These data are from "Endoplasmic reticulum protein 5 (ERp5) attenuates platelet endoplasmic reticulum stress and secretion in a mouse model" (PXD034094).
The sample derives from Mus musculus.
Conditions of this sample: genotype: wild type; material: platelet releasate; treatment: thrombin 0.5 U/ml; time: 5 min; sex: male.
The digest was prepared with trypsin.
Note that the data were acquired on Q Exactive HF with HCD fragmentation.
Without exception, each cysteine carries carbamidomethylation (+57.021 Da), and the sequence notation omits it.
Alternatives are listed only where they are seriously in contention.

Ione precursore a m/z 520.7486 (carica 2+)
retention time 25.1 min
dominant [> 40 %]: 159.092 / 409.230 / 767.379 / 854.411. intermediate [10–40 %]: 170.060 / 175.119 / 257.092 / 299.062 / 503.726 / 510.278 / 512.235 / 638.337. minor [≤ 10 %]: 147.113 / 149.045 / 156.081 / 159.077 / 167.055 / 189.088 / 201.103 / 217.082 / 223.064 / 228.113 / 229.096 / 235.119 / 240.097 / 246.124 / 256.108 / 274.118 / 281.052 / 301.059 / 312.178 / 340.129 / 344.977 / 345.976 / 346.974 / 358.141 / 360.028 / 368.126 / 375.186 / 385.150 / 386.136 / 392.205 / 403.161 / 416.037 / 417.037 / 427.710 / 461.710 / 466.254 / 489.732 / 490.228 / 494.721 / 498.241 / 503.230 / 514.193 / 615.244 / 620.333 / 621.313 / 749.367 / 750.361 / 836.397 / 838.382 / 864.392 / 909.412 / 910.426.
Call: WSEQTPHR
Est. probability: 99%
Could also be: none close
Elemental formula: C45H65N15O14
Calculated mass: 1039.4835 Da
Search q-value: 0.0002
Protein: Plasminogen (Plg, P20918)
Organism: Mus musculus
Observed mass: 1039.483 Da
Fragment matches:
175.119	y1
312.178	y2
409.230	y3
510.278	y4
638.337	y5
767.379	y6
854.411	y7
427.710	y7(2+)
274.118	b2
403.161	b3
392.205	y3-NH3
621.313	y5-NH3
749.367	y6-H2O
375.186	y6-H2O(2+)
836.397	y7-H2O
256.108	b2-H2O
385.150	b3-H2O
514.193	b4-NH3
615.244	b5-NH3
246.124	a2
512.235	precursor-NH3(2+)
189.088	int(SE-CO)
217.082	int(SE)
235.119	int(PH)
159.092	immonium W